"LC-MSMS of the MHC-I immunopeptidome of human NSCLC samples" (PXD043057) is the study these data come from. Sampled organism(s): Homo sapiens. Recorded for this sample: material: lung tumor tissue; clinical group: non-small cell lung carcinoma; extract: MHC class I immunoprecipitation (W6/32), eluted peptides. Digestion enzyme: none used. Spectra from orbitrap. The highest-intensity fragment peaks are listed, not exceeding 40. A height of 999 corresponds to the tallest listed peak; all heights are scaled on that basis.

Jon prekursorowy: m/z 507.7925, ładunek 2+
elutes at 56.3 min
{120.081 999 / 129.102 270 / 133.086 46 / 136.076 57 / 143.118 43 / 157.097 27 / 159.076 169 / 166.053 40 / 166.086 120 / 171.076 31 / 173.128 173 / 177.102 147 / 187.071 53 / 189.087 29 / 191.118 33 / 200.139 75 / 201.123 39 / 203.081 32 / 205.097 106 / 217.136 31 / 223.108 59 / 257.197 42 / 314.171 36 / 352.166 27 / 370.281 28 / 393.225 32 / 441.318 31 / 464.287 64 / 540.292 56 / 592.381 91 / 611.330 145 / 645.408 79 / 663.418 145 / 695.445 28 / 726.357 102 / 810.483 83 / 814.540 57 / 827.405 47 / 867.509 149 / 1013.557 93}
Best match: FGFAKKIGF
ID confidence: 99%
Monoisotopic mass: 1013.5698 Da | Matched intensity: 55% | Bonds covered: 7 of 8 | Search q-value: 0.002 | Source protein: cGMP-dependent protein kinase 1 (PRKG1, Q13976) | Protein's organism: Homo sapiens
Fragment annotation: 166.09 is y1, 223.11 is y2, 464.29 is y4, 592.38 is y5, 663.42 is y6, 810.48 is y7, 867.51 is y8, 205.10 is b2, 352.17 is b3, 177.10 is a2, 200.14 is internal AK, 257.20 is internal KK, 370.28 is internal KKI, 441.32 is internal AKKI, 120.08 is imm. F